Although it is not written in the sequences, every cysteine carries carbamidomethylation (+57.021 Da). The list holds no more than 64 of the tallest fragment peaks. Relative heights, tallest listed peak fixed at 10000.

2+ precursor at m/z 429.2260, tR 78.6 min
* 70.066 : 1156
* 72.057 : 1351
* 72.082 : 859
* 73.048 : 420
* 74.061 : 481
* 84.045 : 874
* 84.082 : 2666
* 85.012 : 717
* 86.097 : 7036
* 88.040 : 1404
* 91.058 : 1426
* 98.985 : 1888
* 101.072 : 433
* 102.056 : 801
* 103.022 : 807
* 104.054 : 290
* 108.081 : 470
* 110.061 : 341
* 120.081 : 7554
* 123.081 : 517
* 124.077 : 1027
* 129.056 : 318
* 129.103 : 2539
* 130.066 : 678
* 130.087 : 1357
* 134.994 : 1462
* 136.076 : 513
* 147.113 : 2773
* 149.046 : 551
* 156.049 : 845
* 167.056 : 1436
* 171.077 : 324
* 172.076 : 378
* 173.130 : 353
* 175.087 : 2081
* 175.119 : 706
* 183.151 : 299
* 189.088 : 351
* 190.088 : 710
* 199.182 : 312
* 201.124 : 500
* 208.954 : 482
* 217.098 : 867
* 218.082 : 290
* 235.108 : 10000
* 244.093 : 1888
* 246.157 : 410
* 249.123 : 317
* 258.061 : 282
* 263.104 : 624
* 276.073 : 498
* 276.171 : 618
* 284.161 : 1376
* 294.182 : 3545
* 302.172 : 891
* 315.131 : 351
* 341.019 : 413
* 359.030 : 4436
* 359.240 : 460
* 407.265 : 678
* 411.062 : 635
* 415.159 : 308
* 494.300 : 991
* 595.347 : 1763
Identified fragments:
147.113  y1+
294.182  y2+
407.265  y3+
494.300  y4+
595.347  y5+
263.104  b2+
129.103  y1-H2O+
130.087  y1-NH3+
276.171  y2-H2O+
88.040  a1+
235.108  a2+
171.077  internal TS-H2O
173.130  internal SL-CO
189.088  internal TS
201.124  internal SL
249.123  internal FT
284.161  internal TSL-H2O
302.172  internal TSL
74.061  imm. T
84.082  imm. K-NH3
86.097  imm. L/I
120.081  imm. F
Top hit: DFTSLFK - 95%
Modified residues: none; Monoisotopic mass: 856.4331 Da; Share of listed intensity explained: 58%; Protein match: histidine kinase (KsCSTR_14580, Q1Q1C9); Protein's organism: Kuenenia stuttgartiensis; Observed mass: 856.437 Da; Order not fixed by the main ion series: D1-F2

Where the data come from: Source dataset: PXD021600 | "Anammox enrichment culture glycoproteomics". Species in the dataset: Candidatus Kuenenia stuttgartensis and Candidatus Brocadia sapporoensis. The sample: material: enrichment culture biomass. The proteins had been digested by trypsin. The mass spectrometer used was Q Exactive, with HCD as the fragmentation method.